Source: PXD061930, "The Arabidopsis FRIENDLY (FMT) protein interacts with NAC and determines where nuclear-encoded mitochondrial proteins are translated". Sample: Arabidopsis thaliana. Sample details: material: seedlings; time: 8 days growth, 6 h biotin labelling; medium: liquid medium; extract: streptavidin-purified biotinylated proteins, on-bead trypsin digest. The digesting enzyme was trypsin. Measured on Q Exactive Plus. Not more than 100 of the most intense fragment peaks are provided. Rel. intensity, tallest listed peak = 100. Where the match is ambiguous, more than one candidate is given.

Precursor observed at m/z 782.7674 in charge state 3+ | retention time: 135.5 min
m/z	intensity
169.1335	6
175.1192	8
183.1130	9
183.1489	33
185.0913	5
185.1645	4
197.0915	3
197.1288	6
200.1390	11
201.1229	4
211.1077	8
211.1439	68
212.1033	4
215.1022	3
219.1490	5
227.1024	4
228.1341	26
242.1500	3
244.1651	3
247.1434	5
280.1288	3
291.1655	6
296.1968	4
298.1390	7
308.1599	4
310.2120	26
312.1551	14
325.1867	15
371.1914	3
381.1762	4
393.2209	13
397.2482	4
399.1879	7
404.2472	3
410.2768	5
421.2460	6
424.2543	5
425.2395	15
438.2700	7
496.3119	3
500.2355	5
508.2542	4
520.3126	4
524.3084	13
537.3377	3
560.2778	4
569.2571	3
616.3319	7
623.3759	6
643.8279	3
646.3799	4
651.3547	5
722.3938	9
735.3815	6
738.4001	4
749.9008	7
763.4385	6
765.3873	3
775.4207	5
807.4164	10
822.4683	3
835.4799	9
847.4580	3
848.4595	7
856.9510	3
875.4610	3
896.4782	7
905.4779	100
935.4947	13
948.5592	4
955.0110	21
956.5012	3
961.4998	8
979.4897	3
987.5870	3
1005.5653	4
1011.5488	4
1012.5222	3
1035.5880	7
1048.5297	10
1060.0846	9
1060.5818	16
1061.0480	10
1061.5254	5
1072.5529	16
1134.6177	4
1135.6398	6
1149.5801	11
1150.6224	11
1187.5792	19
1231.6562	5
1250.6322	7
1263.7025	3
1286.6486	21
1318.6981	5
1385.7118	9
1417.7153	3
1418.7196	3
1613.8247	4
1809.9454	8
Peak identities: 175.1192 is y1+ +R, 393.2209 is y3+ +FA, 508.2542 is y4+ +D, 735.3815 is y6+ +QV, 848.4595 is y7+ +I, 935.4947 is y8+ +S, 1072.5529 is y9+ +H, 1187.5792 is y10+ +D, 1286.6486 is y11+ +V, 643.8279 is y11++, 1385.7118 is y12+ +V, 749.9008 is y13++ +L, 1613.8247 is y14+ +D, 807.4164 is y14++, 856.9510 is y15++ +V, 1809.9454 is y16+ +P, 905.4779 is y16++, 955.0110 is y17++ +V, 1011.5488 is y18++ +L, 1060.0846 is y19++ +P, 228.1341 is b2+ +IN, 325.1867 is b3+ +P, 438.2700 is b4+ +L, 537.3377 is b5+ +V, 896.4782 is y16-H2O++, 211.1077 is b2-NH3+, 308.1599 is b3-NH3+, 421.2460 is b4-NH3+, 520.3126 is b5-NH3+, 200.1390 is a2+, 410.2768 is a4+, 169.1335 is internal VP-CO, 183.1130 is internal SI-H2O, 183.1489 is internal PL-CO, 197.1288 is internal VP, 201.1229 is internal SI, 211.1439 is internal PL, 212.1033 is internal NP, 215.1022 is internal VD, 242.1500 is internal IQ, 296.1968 is internal VPV, 310.2120 is internal PLV, 312.1551 is internal PVD, 424.2543 is internal NPLV, 425.2395 is internal PVDL, 524.3084 is internal PVDLV, 623.3759 is internal PVDLVV, 1060.5818 is y19++ iso1
Best hit: INPLVPVDLVVDHSIQVDFAR
ID confidence: 0.99
Modifications: none; Theoretical neutral mass: 2345.2743 Da; Precursor error: +2.6 ppm; Intensity explained: 70%; Cleavages seen: 17 of 20
Likely interfering peptide: VFSPEEISAMILTK, 2+, precursor 782.92. Ions: 247.1434 is b2+, 763.4385 is y7+, 1005.5653 is y9+, 1231.6562 is y11+, 1318.6981 is y12+, 1418.7196 is b13+